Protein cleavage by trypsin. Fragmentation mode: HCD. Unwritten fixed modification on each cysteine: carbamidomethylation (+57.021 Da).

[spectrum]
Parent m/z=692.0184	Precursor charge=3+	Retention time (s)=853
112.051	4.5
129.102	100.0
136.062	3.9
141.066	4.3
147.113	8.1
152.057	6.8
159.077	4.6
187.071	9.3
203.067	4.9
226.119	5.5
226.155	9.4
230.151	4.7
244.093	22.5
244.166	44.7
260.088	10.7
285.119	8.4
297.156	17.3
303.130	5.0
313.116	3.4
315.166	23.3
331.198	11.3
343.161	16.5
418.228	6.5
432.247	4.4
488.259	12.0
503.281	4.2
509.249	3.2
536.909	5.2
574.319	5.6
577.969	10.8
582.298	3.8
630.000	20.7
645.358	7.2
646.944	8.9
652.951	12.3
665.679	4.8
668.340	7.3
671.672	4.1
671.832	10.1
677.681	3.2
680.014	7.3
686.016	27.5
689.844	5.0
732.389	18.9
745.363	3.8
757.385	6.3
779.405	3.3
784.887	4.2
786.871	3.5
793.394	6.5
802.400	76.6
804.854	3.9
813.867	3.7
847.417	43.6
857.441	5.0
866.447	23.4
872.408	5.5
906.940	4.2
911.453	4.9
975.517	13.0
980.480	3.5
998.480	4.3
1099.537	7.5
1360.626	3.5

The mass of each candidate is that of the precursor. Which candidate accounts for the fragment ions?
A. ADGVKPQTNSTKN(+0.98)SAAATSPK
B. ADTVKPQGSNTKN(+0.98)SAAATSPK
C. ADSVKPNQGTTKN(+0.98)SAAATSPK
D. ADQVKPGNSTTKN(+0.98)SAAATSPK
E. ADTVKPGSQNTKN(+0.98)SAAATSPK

Select A (ADGVKPQTNSTKN(+0.98)SAAATSPK). Matched fragment ions of the b and y series: 21 for A, 15 for B, 15 for C, 16 for D and 15 for E.

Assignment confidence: 0.99
Peak assignments: y1-H2O (129.10), y16++ (802.40), y2 (244.17), y9 (847.42), parent-H2O+++ (686.02), y17++ (866.45), a4 (315.17), b3 (244.09), y19+++ (630.00), y8 (732.39), b4 (343.16), y10 (975.52), y10++ (488.26), y3 (331.20), b13++ (671.83), y2-H2O (226.16), b2 (187.07), internal-TNS-H2O (285.12), y1 (147.11), b11 (1099.54), y20+++ (668.34), y7 (645.36), y16-H2O++ (793.39), y6 (574.32), internal-PQ (226.12), y14++ (689.84), internal-TNS (303.13), y17-H2O++ (857.44), internal-N(+0.98)S (203.07), b9 (911.45), internal-TK (230.15), a2 (159.08), y4 (432.25), y5 (503.28), b19-H2O++ (906.94), y15-NH3++ (745.36), y12++ (582.30), b10-H2O (980.48), b8-H2O (779.41)